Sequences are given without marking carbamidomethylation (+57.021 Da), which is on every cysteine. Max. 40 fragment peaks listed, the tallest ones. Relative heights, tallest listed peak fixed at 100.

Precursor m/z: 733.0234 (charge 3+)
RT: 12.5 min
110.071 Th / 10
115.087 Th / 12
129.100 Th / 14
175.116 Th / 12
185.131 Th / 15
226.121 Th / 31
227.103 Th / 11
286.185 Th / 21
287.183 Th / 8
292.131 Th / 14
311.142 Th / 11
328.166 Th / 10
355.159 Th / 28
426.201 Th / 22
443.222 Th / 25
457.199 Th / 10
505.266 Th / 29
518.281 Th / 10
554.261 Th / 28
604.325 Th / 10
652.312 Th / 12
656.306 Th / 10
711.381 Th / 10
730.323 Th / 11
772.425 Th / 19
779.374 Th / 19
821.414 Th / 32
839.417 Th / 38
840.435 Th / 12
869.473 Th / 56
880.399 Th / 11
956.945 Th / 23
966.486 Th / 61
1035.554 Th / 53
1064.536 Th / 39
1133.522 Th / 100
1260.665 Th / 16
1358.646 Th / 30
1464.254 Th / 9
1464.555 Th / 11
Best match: ALTPEQAQPQPS(ph)PPAVTADKA
Confidence in the match: very likely, 90%
PTMs: phosphorylation on S12
Molecular formula: C92H150N25O35P
Monoisotopic mass: 2196.0464 Da
Error: +0.9 ppm
Intensity explained: 64%
Bonds covered: 9 of 20
Neutral mass: 2196.048 Da
Stretches of unproven order: A1-L2, T3-Q6, P9-Q10, P11-S12, P14-A15, T17-A21
Fragment matches:
185.131 → b2
226.121 → int(QP)
227.103 → int(PE)
328.166 → int(QAQ)
426.201 → int(PEQA)
505.266 → y5
518.281 → y11-H3PO4++
554.261 → int(PEQAQ)
604.325 → y6
711.381 → b7
772.425 → y8
779.374 → y15++
821.414 → b8-H2O
839.417 → b8
869.473 → y9
1035.554 → y11-H3PO4
1064.536 → b10
1133.522 → y11
1260.665 → y13-H3PO4
1358.646 → y13

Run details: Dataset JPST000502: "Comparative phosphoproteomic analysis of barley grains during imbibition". The study asks how after-ripening, which reduces grain dormancy, changes phosphosignaling in barley embryos during water imbibition. Freshly harvested and after-ripened half-grains were imbibed for 0, 1, 3 and 10 h, and the phosphoproteomes of the dissected embryos were compared. The digest was prepared with trypsin. These spectra were measured on TripleTOF 5600.